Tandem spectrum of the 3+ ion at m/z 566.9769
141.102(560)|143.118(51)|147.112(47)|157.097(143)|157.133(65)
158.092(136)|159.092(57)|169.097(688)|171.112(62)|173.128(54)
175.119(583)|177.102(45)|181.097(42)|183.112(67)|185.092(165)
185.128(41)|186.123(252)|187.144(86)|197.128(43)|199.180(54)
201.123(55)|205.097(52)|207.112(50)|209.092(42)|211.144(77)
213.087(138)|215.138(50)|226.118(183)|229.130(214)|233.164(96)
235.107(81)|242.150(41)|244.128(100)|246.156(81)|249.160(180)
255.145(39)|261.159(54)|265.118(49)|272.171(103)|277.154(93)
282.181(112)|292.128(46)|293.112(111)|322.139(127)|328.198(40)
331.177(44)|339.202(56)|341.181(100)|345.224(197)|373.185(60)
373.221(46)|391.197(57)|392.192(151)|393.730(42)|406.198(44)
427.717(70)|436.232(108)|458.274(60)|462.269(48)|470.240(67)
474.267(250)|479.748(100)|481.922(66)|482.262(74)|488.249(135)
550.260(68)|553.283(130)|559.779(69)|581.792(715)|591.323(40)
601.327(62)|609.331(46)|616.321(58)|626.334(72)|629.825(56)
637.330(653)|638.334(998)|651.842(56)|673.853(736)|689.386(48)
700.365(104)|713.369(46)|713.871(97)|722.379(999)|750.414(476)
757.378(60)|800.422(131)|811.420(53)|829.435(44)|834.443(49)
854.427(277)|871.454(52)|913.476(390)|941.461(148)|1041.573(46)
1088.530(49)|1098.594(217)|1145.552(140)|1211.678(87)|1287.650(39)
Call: VGVPALGFSPMNRTPR [99%]
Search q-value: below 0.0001
Protein match: N-acyl-aliphatic-L-amino acid amidohydrolase (ACY1, F6R8T8)
Assignments:
175.119  y1
272.171  y2
373.221  y3
871.454  y7
436.232  y7^2
479.748  y8^2
553.283  y9^2
581.792  y10^2
638.334  y11^2
673.853  y12^2
722.379  y13^2
481.922  y13^3
800.422  y15^2
157.097  b2
158.092  y1-NH3
255.145  y2-NH3
626.334  y5-NH3
757.378  y6-NH3
854.427  y7-NH3
427.717  y7-NH3^2
941.461  y8-NH3
1088.530  y9-NH3
1145.552  y10-NH3
629.825  y11-NH3^2
713.369  y13-H2O^2
713.871  y13-NH3^2
141.102  internal PA-CO
143.118  internal LG-CO
157.133  internal AL-CO
169.097  internal PA
171.112  internal LG
177.102  internal GF-CO
185.092  internal SP
185.128  internal AL
197.128  internal VP
205.097  internal GF
207.112  internal FS-CO
235.107  internal FS
242.150  internal ALG
282.181  internal PAL
292.128  internal GFS
339.202  internal PALG

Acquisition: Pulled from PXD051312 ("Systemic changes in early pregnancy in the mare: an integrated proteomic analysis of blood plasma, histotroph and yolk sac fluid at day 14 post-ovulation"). The analysed material came from Equus caballus. The proteins had been digested by trypsin. Fragmentation technique: HCD.